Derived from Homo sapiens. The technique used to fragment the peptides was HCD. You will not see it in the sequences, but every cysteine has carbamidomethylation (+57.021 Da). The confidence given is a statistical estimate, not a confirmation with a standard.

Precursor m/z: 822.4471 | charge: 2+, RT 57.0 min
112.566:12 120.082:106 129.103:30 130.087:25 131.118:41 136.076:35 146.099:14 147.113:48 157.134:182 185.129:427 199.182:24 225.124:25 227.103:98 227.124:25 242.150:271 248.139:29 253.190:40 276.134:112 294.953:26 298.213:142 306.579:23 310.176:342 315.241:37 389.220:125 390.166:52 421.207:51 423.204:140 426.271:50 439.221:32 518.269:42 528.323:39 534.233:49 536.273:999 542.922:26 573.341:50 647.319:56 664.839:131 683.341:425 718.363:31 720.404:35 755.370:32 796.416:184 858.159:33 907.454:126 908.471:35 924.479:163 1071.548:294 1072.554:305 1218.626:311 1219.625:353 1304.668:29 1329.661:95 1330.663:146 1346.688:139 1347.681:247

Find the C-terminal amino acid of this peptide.
Lysine [K].

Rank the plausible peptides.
{"ALIQFFQIFPEYK": "confident"}

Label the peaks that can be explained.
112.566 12 ?
120.082 106 immonium F
129.103 30 y1-H2O
130.087 25 y1-NH3
131.118 41 ?
136.076 35 immonium Y
146.099 14 ?
147.113 48 y1
157.134 182 a2
185.129 427 b2
199.182 24 ?
225.124 25 ?
227.103 98 internal PE
227.124 25 ?
242.150 271 internal IQ
248.139 29 internal QF-CO
253.190 40 ?
276.134 112 internal QF
294.953 26 ?
298.213 142 b3
306.579 23 ?
310.176 342 y2
315.241 37 ?
389.220 125 internal IQF
390.166 52 internal PEY
421.207 51 y3-H2O
423.204 140 internal QFF
426.271 50 b4
439.221 32 y3
518.269 42 y4-H2O
528.323 39 ?
534.233 49 ?
536.273 999 y4
542.922 26 ?
573.341 50 b5
647.319 56 ?
664.839 131 y10-H2O++
683.341 425 y5
718.363 31 ?
720.404 35 b6
755.370 32 ?
796.416 184 y6
858.159 33 ?
907.454 126 y7-NH3
908.471 35 ?
924.479 163 y7
1071.548 294 y8
1072.554 305 y8 M+1
1218.626 311 y9
1219.625 353 y9 M+1
1304.668 29 ?
1329.661 95 y10-NH3
1330.663 146 y10-NH3 M+1
1346.688 139 y10
1347.681 247 ?

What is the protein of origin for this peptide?
Probable serine carboxypeptidase CPVL (CPVL, Q9H3G5), residues 182 to 194.

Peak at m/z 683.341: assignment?
What appears at m/z 683.341 is y5, namely the last 5 residues (FPEYK), charge 1+.

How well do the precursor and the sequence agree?
theoretical_mz=822.4452; error=+2.3 ppm.

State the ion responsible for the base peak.
That's y4 at m/z 536.273, in other words the last 4 residues (PEYK), charge 1+.